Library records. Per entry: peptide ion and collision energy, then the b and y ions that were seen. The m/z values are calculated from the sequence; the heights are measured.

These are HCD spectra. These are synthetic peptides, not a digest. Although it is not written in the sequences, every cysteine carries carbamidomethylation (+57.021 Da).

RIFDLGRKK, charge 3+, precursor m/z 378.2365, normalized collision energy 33
mz:532.288 | i:100 | id:b4
mz:488.330 | i:61 | id:y4
mz:270.192 | i:32 | id:b2
mz:417.261 | i:26 | id:b3
mz:147.113 | i:23 | id:y1
mz:301.211 | i:20 | id:y5(2+)
mz:601.414 | i:11 | id:y5
mz:493.798 | i:10 | id:b8(2+)
mz:716.441 | i:8 | id:y6
mz:275.208 | i:5 | id:y2
mz:429.751 | i:5 | id:b7(2+)
mz:244.669 | i:3 | id:y4(2+)
mz:431.309 | i:2 | id:y3
mz:702.393 | i:2 | id:b6

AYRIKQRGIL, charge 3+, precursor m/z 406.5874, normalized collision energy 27
mz:573.859 | i:100 | id:y9(2+)
mz:543.830 | i:64 | id:b9(2+)
mz:487.288 | i:37 | id:b8(2+)
mz:492.327 | i:34 | id:y8(2+)
mz:132.102 | i:31 | id:y1
mz:586.367 | i:31 | id:y5
mz:391.209 | i:11 | id:b3
mz:458.309 | i:7 | id:y4
mz:504.293 | i:7 | id:b4
mz:714.462 | i:7 | id:y6
mz:458.777 | i:4 | id:b7(2+)
mz:632.388 | i:4 | id:b5
mz:235.108 | i:2 | id:b2
mz:357.735 | i:2 | id:y6(2+)
mz:380.727 | i:2 | id:b6(2+)
mz:827.546 | i:2 | id:y7
mz:316.698 | i:1 | id:b5(2+)
mz:414.277 | i:1 | id:y7(2+)

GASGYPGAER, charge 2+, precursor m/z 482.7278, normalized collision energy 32
mz:529.273 | i:100 | id:y5
mz:265.140 | i:18 | id:y5(2+)
mz:836.390 | i:14 | id:y8
mz:749.358 | i:13 | id:y7
mz:129.066 | i:7 | id:b2
mz:175.119 | i:7 | id:y1
mz:432.220 | i:7 | id:y4
mz:692.336 | i:6 | id:y6
mz:216.098 | i:3 | id:b3
mz:273.119 | i:3 | id:b4
mz:436.183 | i:3 | id:b5
mz:304.162 | i:2 | id:y2
mz:346.672 | i:2 | id:y6(2+)

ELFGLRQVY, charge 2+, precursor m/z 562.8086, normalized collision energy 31
mz:882.483 | i:100 | id:y7
mz:735.415 | i:83 | id:y6
mz:182.081 | i:57 | id:y1
mz:243.134 | i:40 | id:b2
mz:565.309 | i:27 | id:y4
mz:441.745 | i:15 | id:y7(2+)
mz:678.393 | i:15 | id:y5
mz:844.468 | i:14 | id:b7
mz:943.536 | i:12 | id:b8
mz:281.150 | i:8 | id:y2
mz:716.409 | i:5 | id:b6
mz:422.737 | i:2 | id:b7(2+)
mz:447.224 | i:2 | id:b4
mz:995.567 | i:2 | id:y8